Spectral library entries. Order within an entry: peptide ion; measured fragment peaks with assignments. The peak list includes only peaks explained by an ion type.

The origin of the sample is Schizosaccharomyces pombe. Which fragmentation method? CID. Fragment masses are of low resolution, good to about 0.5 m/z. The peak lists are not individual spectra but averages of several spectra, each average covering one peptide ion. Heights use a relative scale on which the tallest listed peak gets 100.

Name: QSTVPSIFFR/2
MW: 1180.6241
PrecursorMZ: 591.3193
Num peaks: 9
383.80 5 y6^2
398.20 7 b4-H2O
399.20 13 b4-NH3
416.30 4 b4
469.30 7 y3
564.40 12 y4-H2O
766.40 100 y6
767.50 16 y6+i
966.60 5 y8
Reliability: firm